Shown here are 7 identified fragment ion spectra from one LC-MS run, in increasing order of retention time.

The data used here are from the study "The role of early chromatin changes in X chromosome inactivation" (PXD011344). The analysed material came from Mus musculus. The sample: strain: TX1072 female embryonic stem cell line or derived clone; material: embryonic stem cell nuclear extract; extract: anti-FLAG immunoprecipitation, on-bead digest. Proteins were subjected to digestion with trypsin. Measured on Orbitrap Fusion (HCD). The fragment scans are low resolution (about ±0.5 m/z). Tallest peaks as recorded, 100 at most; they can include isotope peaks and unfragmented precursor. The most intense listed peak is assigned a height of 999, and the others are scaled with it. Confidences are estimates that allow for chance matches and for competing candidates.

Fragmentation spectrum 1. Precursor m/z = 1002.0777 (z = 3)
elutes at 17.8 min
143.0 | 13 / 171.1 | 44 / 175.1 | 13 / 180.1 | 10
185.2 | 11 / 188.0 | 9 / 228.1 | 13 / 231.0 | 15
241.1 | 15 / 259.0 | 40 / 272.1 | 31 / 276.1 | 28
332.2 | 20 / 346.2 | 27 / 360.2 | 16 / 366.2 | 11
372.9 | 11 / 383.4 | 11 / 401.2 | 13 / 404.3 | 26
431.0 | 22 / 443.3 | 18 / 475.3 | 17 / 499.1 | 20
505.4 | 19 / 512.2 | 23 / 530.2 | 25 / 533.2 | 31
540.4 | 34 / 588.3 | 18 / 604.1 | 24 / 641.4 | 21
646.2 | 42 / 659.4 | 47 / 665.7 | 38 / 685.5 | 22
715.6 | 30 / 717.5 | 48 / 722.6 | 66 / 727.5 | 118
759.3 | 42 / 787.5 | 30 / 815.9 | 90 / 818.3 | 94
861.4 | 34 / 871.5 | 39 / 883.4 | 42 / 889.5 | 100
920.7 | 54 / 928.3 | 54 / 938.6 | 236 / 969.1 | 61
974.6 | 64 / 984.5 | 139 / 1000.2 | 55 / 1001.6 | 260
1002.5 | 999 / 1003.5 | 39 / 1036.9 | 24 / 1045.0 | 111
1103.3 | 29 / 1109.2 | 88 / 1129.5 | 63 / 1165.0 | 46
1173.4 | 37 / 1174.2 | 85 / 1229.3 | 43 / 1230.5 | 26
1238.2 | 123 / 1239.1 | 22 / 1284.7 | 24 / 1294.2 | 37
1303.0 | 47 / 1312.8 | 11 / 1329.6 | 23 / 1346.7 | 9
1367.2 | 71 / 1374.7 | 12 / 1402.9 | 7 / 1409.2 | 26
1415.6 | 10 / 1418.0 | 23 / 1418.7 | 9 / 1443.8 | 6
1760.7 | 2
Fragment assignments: 175.1 y_1; 346.2 y_3; 443.3 y_8^2; 1129.5 y_10; 1329.6 y_12; 1443.8 y_13; 722.6 y_13^2; 1109.2 y_20^2; 1173.4 y_21^2; 1238.2 y_22^2; 1303.0 y_23^2; 1367.2 y_24^2; 1418.0 y_25^2; 969.1 y_26^3; 171.1 b_2; 272.1 b_3; 401.2 b_4; 530.2 b_5; 659.4 b_6; 588.3 b_10^2; 938.6 b_17^2; 383.4 b_4-18; 512.2 b_5-18; 641.4 b_6-18; 143.0 a_2; 889.5 a_8
Likeliest peptide: VATEEEEEEEEEGANSIEDSNSNHGNR (prob. 90%)
Monoisotopic mass: 3003.2086 Da | Taxon: Mus musculus

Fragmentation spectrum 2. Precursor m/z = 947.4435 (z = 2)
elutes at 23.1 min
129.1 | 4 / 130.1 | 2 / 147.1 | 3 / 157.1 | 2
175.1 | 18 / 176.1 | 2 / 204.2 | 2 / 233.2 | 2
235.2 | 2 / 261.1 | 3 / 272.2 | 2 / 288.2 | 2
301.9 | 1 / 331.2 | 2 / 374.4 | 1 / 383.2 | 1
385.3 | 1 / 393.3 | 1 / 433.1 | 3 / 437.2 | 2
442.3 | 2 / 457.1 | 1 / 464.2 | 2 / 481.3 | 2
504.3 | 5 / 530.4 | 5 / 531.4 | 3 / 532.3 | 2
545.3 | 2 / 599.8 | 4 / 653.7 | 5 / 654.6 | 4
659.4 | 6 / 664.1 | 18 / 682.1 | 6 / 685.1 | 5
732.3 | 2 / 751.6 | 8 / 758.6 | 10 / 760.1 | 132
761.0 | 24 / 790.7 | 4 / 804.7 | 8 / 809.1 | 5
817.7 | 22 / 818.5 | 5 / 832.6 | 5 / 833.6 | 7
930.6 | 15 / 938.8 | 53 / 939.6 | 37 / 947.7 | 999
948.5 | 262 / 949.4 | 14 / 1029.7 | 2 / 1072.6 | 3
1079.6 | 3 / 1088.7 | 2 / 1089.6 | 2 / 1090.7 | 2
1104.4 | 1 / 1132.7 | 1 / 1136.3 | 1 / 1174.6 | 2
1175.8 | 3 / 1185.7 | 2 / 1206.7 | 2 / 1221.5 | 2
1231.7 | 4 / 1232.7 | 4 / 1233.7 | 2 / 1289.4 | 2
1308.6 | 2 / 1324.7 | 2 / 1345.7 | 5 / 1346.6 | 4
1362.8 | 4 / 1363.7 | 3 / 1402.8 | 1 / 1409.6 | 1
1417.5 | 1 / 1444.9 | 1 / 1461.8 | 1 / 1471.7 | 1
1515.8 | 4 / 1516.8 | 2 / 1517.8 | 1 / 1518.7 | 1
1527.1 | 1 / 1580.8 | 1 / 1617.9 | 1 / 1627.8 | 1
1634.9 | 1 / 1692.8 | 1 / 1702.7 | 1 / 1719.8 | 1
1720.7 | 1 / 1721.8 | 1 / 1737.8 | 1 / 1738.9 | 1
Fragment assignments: 175.1 y_1; 530.4 y_4; 659.4 y_5; 1362.8 y_12; 682.1 y_12^2; 760.1 y_14^2; 817.7 y_15^2; 261.1 b_2; 433.1 b_4; 1072.6 y_9-17; 1345.7 y_12-17; 504.3 a_5; 664.1 a_7; 938.8 prec-18^2; 1346.6 y_12-17+i; 1363.7 y_12+i
Likeliest peptide: MEDGVGCLETAEEAKRR (prob. 99%)
Monoisotopic mass: 1892.8720 Da | Taxon: Mus musculus

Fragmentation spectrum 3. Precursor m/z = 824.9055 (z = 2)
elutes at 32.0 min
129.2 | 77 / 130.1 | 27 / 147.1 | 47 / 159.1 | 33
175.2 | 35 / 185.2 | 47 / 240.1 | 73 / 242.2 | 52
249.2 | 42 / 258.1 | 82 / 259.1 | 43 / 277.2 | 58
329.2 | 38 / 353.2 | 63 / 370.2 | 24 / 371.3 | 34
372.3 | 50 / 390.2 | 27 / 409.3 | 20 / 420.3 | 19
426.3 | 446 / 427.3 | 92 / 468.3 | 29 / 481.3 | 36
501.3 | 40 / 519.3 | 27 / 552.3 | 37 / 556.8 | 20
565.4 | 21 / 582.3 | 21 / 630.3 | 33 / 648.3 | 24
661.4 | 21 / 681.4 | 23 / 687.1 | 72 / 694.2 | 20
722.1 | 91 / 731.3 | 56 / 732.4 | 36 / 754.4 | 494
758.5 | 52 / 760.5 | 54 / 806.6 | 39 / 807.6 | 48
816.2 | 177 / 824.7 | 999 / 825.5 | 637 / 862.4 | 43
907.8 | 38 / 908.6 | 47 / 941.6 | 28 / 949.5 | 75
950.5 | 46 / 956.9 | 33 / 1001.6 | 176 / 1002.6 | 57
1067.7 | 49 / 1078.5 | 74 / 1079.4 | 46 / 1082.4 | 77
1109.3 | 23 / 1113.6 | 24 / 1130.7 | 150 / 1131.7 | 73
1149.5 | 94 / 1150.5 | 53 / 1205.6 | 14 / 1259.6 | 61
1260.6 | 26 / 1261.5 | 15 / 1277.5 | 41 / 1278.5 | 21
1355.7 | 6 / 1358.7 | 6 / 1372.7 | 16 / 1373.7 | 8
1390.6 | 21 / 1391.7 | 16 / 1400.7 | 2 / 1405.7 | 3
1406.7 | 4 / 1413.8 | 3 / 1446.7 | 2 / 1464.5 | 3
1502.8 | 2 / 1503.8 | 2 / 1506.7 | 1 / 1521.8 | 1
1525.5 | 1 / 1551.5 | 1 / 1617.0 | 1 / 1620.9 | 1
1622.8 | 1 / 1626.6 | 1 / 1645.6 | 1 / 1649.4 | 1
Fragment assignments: 147.1 y_1; 420.3 y_4; 661.4 y_6; 1001.6 y_9; 1130.7 y_10; 1259.6 y_11; 1372.7 y_12; 687.1 y_12^2; 760.5 y_13^2; 277.2 b_2; 390.2 b_3; 519.3 b_4; 648.3 b_5; 1358.7 b_11; 129.2 y_1-18; 1113.6 y_10-17; 556.8 y_10-18^2; 372.3 b_3-18; 630.3 b_5-18; 249.2 a_2; 816.2 prec-18^2; 1002.6 y_9+i; 1131.7 y_10+i; 1260.6 y_11+i; 1373.7 y_12+i
Likeliest peptide: EFLEEPDKLQEGSK (prob. 99%)
Monoisotopic mass: 1647.7992 Da | Taxon: Mus musculus

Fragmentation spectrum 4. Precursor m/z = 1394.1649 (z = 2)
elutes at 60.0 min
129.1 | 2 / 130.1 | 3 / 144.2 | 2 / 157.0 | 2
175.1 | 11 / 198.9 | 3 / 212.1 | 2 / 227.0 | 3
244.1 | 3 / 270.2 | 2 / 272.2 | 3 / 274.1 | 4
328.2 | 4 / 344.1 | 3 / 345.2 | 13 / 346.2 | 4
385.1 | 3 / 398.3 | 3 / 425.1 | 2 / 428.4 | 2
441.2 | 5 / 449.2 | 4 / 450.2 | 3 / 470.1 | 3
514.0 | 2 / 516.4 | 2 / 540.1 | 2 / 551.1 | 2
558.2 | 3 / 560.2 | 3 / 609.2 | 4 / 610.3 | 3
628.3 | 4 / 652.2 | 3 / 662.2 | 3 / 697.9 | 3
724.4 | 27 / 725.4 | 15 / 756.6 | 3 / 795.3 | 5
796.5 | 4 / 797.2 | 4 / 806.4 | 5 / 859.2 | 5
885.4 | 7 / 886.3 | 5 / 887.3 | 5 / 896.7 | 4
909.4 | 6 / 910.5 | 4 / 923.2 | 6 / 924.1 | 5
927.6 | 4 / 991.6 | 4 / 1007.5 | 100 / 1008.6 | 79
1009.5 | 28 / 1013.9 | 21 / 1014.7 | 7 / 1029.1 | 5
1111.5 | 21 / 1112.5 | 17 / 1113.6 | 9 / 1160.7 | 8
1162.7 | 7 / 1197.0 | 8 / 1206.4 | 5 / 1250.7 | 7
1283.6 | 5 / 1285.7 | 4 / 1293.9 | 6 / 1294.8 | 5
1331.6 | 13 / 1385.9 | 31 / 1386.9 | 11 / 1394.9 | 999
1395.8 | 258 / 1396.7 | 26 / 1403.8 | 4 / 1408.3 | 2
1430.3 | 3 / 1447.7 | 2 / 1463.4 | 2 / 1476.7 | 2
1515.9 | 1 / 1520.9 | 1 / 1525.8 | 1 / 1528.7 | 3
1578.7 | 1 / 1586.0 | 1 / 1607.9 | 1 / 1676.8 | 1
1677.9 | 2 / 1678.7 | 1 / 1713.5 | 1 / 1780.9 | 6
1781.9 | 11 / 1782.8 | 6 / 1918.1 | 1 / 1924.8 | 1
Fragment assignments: 175.1 y_1; 345.2 y_3; 885.4 y_7; 1111.5 y_9; 1780.9 y_16; 609.2 b_6; 724.4 b_7; 795.3 b_8; 1007.5 b_10; 1476.7 b_15; 1676.8 b_17; 270.2 y_2-18; 328.2 y_3-17; 725.4 b_7+i; 1008.6 b_10+i; 1112.5 y_9+i
Likeliest peptide: ALPNGRDAPDGPSVEAEPEYTFEGLR (prob. 90%)
Monoisotopic mass: 2786.3148 Da | Taxon: Mus musculus

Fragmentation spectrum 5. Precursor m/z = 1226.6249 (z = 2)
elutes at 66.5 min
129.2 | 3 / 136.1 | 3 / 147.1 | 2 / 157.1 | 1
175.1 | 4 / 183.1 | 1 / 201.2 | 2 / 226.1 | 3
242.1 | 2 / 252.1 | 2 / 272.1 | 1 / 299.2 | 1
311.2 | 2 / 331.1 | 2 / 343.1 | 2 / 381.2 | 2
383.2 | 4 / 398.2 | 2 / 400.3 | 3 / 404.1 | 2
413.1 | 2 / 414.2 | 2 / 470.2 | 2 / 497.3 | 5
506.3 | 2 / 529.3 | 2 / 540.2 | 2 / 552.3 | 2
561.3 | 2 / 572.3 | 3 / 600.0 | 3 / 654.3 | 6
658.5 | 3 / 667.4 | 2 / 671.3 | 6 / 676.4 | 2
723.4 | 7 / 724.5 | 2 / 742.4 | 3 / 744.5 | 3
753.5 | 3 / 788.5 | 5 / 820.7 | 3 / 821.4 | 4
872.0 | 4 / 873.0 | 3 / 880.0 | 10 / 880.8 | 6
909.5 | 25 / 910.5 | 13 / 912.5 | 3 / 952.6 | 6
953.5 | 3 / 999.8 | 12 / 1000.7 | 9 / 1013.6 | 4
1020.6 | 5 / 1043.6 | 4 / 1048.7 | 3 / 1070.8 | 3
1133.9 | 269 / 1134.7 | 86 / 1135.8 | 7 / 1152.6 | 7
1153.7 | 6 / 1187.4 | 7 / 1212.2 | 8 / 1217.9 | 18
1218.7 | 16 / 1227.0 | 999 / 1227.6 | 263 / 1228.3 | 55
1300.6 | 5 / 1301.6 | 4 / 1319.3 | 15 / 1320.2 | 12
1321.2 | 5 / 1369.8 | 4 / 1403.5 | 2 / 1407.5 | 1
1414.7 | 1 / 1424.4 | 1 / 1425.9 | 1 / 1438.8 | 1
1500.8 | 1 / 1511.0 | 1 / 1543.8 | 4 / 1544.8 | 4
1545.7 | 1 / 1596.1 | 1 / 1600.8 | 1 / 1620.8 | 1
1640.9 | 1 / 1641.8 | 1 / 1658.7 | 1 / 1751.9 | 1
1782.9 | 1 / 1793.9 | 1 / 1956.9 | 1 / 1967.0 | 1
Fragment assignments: 671.3 y_6; 952.6 y_9; 1152.6 y_11; 1133.9 y_21^2; 909.5 b_9; 654.3 y_6-17; 1217.9 prec-18^2; 910.5 b_9+i; 953.5 y_9+i; 1153.7 y_11+i
Likeliest peptide: ADGPRPSLDYVELSPLAPSSPQR (prob. 90%)
Monoisotopic mass: 2451.2394 Da | Taxon: Mus musculus

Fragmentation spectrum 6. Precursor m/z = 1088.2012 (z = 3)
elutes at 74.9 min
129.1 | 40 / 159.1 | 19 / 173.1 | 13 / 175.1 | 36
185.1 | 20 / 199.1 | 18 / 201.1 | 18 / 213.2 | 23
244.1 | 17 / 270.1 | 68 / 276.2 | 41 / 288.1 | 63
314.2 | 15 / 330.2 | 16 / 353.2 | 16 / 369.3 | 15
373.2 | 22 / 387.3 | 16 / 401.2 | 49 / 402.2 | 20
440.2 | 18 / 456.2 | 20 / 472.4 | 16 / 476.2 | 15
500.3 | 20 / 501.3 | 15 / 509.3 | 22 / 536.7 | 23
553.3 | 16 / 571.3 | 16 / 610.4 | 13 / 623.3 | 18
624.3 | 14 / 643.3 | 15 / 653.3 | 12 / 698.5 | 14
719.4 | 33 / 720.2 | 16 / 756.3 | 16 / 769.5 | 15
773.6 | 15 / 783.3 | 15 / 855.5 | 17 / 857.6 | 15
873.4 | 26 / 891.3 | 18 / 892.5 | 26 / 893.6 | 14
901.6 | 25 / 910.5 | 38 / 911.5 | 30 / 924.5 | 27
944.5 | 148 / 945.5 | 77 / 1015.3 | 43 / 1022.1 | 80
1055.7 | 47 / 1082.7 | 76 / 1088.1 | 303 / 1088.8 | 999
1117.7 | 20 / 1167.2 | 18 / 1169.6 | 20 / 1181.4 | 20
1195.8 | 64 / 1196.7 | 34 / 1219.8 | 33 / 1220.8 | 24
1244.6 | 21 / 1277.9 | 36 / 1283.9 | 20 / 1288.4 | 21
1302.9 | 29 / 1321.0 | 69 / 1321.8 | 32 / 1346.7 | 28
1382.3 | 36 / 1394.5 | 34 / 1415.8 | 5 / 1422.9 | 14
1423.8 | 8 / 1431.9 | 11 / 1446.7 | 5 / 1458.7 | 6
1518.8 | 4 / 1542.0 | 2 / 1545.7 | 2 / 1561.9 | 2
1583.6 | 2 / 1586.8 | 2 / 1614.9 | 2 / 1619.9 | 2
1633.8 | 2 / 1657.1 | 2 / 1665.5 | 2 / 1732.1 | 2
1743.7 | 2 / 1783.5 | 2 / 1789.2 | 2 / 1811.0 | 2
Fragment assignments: 175.1 y_1; 719.4 y_6; 944.5 y_8; 1219.8 y_10; 610.4 y_10^2; 1167.2 y_20^2; 1195.8 y_21^2; 1321.0 y_23^2; 1394.5 y_24^2; 201.1 b_2; 476.2 b_4; 623.3 b_5; 873.4 b_7; 330.2 b_3-18; 855.5 b_7-18; 173.1 a_2; 720.2 y_6+i; 945.5 y_8+i; 1220.8 y_10+i
Likeliest peptide: VTFQFSYGTKETSYGLSFFKPQPGNFER (prob. 90%)
Monoisotopic mass: 3261.5771 Da | Taxon: Mus musculus

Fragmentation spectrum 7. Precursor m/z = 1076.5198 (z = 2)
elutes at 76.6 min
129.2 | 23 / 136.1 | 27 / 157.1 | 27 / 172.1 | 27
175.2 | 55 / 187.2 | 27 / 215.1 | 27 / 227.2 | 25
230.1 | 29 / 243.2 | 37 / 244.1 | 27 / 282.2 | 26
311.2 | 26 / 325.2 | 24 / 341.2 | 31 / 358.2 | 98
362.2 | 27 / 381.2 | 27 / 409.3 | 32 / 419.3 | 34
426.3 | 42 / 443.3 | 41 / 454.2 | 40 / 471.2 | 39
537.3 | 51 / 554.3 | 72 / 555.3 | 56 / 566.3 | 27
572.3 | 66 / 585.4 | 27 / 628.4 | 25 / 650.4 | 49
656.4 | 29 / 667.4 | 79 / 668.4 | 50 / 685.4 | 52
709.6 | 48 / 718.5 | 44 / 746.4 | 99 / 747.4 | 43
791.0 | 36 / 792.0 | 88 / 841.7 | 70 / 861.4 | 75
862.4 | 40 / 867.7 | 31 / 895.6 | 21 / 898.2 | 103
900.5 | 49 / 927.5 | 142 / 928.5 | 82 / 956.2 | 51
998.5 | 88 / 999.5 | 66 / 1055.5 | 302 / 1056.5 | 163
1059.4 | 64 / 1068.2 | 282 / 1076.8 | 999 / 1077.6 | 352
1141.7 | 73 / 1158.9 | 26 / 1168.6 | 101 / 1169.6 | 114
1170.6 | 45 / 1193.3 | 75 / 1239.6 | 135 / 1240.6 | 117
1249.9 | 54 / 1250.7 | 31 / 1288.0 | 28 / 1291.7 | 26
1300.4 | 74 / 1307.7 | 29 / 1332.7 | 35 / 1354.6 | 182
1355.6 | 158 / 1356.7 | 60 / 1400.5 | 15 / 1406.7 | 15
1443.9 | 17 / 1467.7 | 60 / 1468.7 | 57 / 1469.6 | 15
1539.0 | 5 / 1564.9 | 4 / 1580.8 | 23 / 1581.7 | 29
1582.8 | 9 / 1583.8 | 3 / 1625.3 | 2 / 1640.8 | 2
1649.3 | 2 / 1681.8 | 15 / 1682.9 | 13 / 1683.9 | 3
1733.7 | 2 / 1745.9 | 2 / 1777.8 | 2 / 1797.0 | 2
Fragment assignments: 175.2 y_1; 409.3 y_3; 746.4 y_6; 861.4 y_7; 998.5 y_8; 1055.5 y_9; 1168.6 y_10; 1239.6 y_11; 1354.6 y_12; 1467.7 y_13; 1681.8 y_15; 841.7 y_15^2; 898.2 y_16^2; 172.1 b_2; 243.2 b_3; 358.2 b_4; 471.2 b_5; 685.4 b_7; 1291.7 b_13; 1406.7 b_14; 157.1 y_1-18; 341.2 b_4-17; 454.2 b_5-17; 667.4 b_7-18; 895.6 b_9-18; 215.1 a_3; 443.3 a_5; 136.1 immonium Y; 747.4 y_6+i; 862.4 y_7+i; 999.5 y_8+i; 1056.5 y_9+i; 1240.6 y_11+i; 1355.6 y_12+i; 1468.7 y_13+i; 1682.9 y_15+i
Likeliest peptide: NGADLTLLDALGHDSSYYAR (prob. 98%)
Monoisotopic mass: 2151.0233 Da | Taxon: Mus musculus